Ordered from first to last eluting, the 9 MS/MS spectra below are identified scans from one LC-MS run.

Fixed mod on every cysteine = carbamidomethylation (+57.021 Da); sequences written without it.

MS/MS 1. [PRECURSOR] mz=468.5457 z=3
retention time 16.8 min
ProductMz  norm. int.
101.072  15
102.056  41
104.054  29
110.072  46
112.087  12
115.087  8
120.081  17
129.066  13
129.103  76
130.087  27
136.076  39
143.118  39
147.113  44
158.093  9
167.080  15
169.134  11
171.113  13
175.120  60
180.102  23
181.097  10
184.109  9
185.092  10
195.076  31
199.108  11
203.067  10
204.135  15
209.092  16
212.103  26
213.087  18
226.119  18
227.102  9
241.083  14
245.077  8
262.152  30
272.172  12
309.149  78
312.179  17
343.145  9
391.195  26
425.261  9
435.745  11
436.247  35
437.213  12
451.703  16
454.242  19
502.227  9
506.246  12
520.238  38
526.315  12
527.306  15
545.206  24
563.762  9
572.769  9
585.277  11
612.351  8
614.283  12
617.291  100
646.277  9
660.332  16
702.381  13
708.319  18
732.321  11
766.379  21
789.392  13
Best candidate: NKPNMSDPEESR
Chance of being right: 99%
Other contenders: none in contention
Molecular formula: C55H90N18O23S
Intensity explained: 39%
What each peak is: {"imm. E": 102.056, "imm. M": 104.054, "imm. R-NH3": 112.087, "y1-NH3": 158.093, "y1": 175.120, "b2-NH3": 226.119, "y2": 262.152, "y5^2": 309.149, "int PNM": 343.145, "y3": 391.195, "b4-NH3": 437.213, "b4": 454.242, "y4-H2O": 502.227, "y4": 520.238, "int PNMSD": 545.206, "b5": 585.277, "y5": 617.291, "y6": 732.321}

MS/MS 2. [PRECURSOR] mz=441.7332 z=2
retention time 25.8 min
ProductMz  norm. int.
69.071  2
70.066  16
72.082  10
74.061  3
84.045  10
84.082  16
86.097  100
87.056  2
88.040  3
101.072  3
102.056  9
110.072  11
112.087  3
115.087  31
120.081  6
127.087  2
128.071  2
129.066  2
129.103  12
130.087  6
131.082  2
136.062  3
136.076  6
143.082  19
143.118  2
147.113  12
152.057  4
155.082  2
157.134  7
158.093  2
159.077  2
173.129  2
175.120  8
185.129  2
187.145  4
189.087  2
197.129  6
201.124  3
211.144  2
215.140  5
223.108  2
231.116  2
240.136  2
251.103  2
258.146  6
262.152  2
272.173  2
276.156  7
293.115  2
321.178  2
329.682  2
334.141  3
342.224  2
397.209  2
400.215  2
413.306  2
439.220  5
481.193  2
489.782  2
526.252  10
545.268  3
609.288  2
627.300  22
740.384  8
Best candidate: AAITSYEK
Chance of being right: 99%
Other contenders: none in contention
Molecular formula: C39H63N9O14
Intensity explained: 73%
What each peak is: {"imm. T": 74.061, "imm. E-H2O": 84.045, "imm. K-NH3": 84.082, "imm. L/I": 86.097, "imm. E": 102.056, "a2": 115.087, "y1-H2O": 129.103, "y1-NH3": 130.087, "imm. Y": 136.076, "b2": 143.082, "y1": 147.113, "int AI-CO": 157.134, "int AI": 185.129, "int IT-CO": 187.145, "int TS": 189.087, "int IT-H2O": 197.129, "int IT": 215.140, "int SY-CO": 223.108, "int SY": 251.103, "y2-H2O": 258.146, "y2": 276.156, "int YE": 293.115, "y7-H2O^2": 397.209, "y3": 439.220, "int TSYE": 481.193, "y4": 526.252, "y5-H2O": 609.288, "y5": 627.300, "y6": 740.384}

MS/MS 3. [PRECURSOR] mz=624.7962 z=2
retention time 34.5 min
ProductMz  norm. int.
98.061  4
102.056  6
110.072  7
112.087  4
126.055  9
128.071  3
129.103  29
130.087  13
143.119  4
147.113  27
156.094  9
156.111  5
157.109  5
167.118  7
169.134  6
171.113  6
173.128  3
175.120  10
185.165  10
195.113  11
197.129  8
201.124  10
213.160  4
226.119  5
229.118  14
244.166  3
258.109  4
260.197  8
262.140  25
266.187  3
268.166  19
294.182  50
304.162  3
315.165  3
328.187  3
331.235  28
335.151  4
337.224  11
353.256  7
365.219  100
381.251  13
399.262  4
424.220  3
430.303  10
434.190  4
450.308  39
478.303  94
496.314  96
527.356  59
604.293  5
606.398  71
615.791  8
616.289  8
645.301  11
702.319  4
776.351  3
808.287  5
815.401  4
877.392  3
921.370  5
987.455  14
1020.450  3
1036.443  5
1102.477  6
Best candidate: RPFEDGLGDDK
Chance of being right: 90%
Other contenders: none in contention
Molecular formula: C53H81N15O20
Intensity explained: 17%
What each peak is: {"imm. E": 102.056, "imm. R-NH3": 112.087, "y1-H2O": 129.103, "y1-NH3": 130.087, "y1": 147.113, "y2": 262.140, "y4": 434.190, "y6": 604.293, "p-H2O^2": 615.791, "p-NH3^2": 616.289, "b5": 645.301, "b6": 702.319, "b7": 815.401, "b9": 987.455, "b10": 1102.477}

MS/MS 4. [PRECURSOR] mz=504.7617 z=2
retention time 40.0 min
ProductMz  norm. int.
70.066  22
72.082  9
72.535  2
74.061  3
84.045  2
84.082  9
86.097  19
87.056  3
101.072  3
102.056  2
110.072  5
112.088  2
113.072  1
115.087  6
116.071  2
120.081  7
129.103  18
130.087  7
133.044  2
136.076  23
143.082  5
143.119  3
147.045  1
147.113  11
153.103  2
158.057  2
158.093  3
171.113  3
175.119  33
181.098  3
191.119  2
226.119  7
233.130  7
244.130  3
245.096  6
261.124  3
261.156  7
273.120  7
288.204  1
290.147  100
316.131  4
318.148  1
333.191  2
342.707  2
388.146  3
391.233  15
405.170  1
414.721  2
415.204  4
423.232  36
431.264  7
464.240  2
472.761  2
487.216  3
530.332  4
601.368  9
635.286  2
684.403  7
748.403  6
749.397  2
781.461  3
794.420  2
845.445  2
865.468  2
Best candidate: YPM(+15.99)AVGLNK
Chance of being right: 99%
Other contenders: none in contention
Molecular formula: C45H73N11O13S
Intensity explained: 50%
What each peak is: {"imm. P": 70.066, "imm. V": 72.082, "imm. K-NH3": 84.082, "imm. L/I": 86.097, "imm. N": 87.056, "y1-H2O": 129.103, "y1-NH3": 130.087, "imm. Y": 136.076, "y1": 147.113, "a2": 233.130, "y2-NH3": 244.130, "b2": 261.124, "y2": 261.156, "int PM(+15.99)A": 316.131, "int M(+15.99)AV": 318.148, "y8-CH4SO^2": 391.233, "y8-NH3^2": 414.721, "int PM(+15.99)AV": 415.204, "y8^2": 423.232, "y4": 431.264, "y5": 530.332, "y6": 601.368, "b6": 635.286, "y7-CH4SO": 684.403, "y7": 748.403, "y8-CH4SO": 781.461}

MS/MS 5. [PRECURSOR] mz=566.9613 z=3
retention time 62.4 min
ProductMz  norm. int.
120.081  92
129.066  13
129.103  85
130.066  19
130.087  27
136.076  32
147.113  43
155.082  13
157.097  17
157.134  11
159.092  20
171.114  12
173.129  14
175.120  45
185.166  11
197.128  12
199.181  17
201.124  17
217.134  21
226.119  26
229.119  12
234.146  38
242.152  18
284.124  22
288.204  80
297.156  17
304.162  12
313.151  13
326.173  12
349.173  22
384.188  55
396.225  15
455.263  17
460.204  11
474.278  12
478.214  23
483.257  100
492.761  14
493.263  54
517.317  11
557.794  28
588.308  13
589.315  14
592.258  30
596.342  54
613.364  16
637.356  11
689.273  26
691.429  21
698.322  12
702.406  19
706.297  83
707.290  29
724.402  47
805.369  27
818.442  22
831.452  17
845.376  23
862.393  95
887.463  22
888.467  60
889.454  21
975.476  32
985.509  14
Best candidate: SPQAVLQLGVNNEDSK
Chance of being right: 99%
Other contenders: none in contention
Molecular formula: C71H119N21O27
Intensity explained: 51%
What each peak is: {"y1-H2O": 129.103, "y1-NH3": 130.087, "y1": 147.113, "a2": 157.097, "int AV": 171.114, "int PQ": 226.119, "y2": 234.146, "int LQ": 242.152, "int PQA": 297.156, "b3": 313.151, "y3": 349.173, "b4": 384.188, "int PQAV": 396.225, "a5": 455.263, "y4-H2O": 460.204, "y4": 478.214, "b5": 483.257, "y5": 592.258, "b6": 596.342, "y6-NH3": 689.273, "y6": 706.297, "b7": 724.402, "y7": 805.369, "y8": 862.393, "y9": 975.476}

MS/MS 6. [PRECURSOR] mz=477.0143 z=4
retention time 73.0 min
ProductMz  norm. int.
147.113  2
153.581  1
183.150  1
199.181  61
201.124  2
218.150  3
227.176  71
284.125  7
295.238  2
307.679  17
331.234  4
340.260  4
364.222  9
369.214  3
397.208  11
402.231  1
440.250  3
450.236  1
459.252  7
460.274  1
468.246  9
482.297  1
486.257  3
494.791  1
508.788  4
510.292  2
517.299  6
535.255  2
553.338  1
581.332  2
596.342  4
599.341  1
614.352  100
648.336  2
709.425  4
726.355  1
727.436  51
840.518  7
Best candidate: GRPLHELNVLQLGMEAK
Chance of being right: 90%
Other contenders: none in contention
Molecular formula: C83H141N25O24S
Intensity explained: 6%
What each peak is: {"y1": 147.113, "y2-NH3": 201.124, "y2": 218.150, "b7^2": 402.231, "b8^2": 459.252, "b9^2": 508.788, "y5": 535.255, "y11-H2O^2": 599.341, "y6": 648.336}

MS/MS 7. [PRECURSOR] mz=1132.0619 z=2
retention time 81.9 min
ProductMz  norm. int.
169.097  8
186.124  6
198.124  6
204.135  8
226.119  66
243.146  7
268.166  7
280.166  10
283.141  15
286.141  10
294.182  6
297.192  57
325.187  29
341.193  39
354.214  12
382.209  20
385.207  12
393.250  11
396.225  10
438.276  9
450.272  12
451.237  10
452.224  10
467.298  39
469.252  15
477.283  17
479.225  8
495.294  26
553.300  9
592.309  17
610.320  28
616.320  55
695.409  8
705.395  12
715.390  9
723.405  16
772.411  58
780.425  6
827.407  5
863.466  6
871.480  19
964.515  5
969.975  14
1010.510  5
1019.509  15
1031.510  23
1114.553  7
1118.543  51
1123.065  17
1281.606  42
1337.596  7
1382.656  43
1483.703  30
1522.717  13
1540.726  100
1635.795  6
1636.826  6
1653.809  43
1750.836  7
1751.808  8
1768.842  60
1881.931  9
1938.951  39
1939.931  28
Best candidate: GPAVGIDLGTTYSCVGVFQHGK
Chance of being right: 99%
Other contenders: none in contention
Molecular formula: C100H155N27O31S
Intensity explained: 89%
What each peak is: {"int PA": 169.097, "y2-H2O": 186.124, "a3": 198.124, "y2": 204.135, "b3": 226.119, "int PAV": 268.166, "int GID": 286.141, "a4": 297.192, "b4": 325.187, "y3": 341.193, "a5": 354.214, "b5": 382.209, "int VGID": 385.207, "y4-NH3": 452.224, "a6": 467.298, "y4": 469.252, "b6-H2O": 477.283, "b6": 495.294, "int PAVGID": 553.300, "b7-H2O": 592.309, "b7": 610.320, "y5": 616.320, "a8": 695.409, "b8-H2O": 705.395, "y6": 715.390, "b8": 723.405, "y7": 772.411, "b9": 780.425, "y15^2": 827.407, "b10-H2O": 863.466, "y8": 871.480, "b11-H2O": 964.515, "y18^2": 969.975, "y19-H2O^2": 1010.510, "y19^2": 1019.509, "y9": 1031.510, "y10": 1118.543, "p-H2O^2": 1123.065, "y11": 1281.606, "y12": 1382.656, "y13": 1483.703, "y14-H2O": 1522.717, "y14": 1540.726, "y15-H2O": 1635.795, "y15": 1653.809, "y16-H2O": 1750.836, "y16-NH3": 1751.808, "y16": 1768.842, "y17": 1881.931, "y18": 1938.951}

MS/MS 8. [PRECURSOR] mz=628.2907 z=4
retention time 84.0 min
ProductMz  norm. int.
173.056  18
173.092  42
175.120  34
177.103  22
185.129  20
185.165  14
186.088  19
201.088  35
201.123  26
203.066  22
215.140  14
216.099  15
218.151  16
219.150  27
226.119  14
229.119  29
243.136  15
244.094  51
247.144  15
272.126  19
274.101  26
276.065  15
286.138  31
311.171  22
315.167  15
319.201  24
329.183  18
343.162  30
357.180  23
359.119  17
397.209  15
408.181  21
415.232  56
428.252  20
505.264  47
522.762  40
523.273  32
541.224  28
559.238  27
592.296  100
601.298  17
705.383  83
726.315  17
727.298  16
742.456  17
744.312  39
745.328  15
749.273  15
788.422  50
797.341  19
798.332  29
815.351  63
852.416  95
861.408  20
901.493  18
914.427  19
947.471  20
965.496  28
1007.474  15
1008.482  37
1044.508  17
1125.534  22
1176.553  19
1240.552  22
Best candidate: AEGSDVANAVLDGADCIM(+15.99)LSGETAK
Chance of being right: 99%
Other contenders: none in contention
Molecular formula: C101H168N28O42S2
Intensity explained: 61%
What each peak is: {"int DG": 173.056, "a2": 173.092, "int AN": 186.088, "b2": 201.088, "y2-NH3": 201.123, "int SD": 203.066, "y2": 218.151, "int LD": 229.119, "int DGA": 244.094, "int DC": 276.065, "int DVA": 286.138, "y3": 319.201, "int LDGA": 357.180, "int DGAD": 359.119, "y5": 505.264, "b6-H2O": 541.224, "b6": 559.238, "y6": 592.296, "y7": 705.383, "b8-H2O": 726.315, "b8-NH3": 727.298, "b8": 744.312, "y8-CH4SO": 788.422, "b9-H2O": 797.341, "b9-NH3": 798.332, "b9": 815.351, "y8": 852.416, "b10": 914.427, "y9": 965.496, "y10": 1125.534, "y11-CH4SO": 1176.553, "y11": 1240.552}

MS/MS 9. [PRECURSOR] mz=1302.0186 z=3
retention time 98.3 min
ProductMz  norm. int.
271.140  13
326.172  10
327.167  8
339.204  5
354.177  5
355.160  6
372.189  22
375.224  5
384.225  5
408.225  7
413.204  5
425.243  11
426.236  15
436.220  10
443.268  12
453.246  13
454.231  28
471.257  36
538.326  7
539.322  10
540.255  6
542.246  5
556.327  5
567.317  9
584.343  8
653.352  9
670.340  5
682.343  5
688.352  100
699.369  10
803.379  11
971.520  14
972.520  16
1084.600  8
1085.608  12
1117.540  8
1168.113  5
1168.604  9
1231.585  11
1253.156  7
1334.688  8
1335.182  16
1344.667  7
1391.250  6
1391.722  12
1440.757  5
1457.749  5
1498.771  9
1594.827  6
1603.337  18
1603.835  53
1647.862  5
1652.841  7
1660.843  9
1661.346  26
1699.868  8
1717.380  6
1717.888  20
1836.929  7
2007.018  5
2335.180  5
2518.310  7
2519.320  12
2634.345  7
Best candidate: SLGNVIDPLDVIYGISLQGLHNQLLNSNLDPSEVEK
Chance of being right: 99%
Other contenders: none in contention
Molecular formula: C172H279N45O58
Intensity explained: 72%
What each peak is: {"int GNV": 271.140, "int IDP": 326.172, "b4-H2O": 354.177, "b4-NH3": 355.160, "b4": 372.189, "y3": 375.224, "int LGNV": 384.225, "int LDPS": 413.204, "int VIDP": 425.243, "b5-H2O": 453.246, "b5-NH3": 454.231, "b5": 471.257, "int PLDVI": 538.326, "int PSEVE": 542.246, "b6-NH3": 567.317, "b6": 584.343, "y6-H2O": 670.340, "b7-NH3": 682.343, "y6": 688.352, "b7": 699.369, "y7": 803.379, "y10": 1117.540, "y21^2": 1168.113, "y11": 1231.585, "y23^2": 1253.156, "y24^2": 1334.688, "y24^2 13C": 1335.182, "y12": 1344.667, "y26^2": 1440.757, "y13": 1457.749, "y29-NH3^2": 1594.827, "y29^2": 1603.337, "y29^2 13C": 1603.835, "y30^2": 1660.843, "y30^2 13C": 1661.346, "y15": 1699.868, "y31^2": 1717.380, "y31^2 13C": 1717.888, "y16": 1836.929, "y18": 2007.018, "y21": 2335.180}

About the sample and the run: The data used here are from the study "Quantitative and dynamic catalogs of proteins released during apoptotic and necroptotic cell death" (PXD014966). Sample species: Homo sapiens. The study maps proteins released by human myeloid cells undergoing TNF-induced apoptosis or necroptosis using label-free proteomics in time-course experiments. These runs are total proteomes of cells treated with vehicle, a caspase inhibitor, or TNF plus a SMAC mimetic for 1 to 7 hours. Sample conditions: time: 7 h; method: label-free. The proteins had been digested by trypsin. The peptide ions were fragmented by HCD.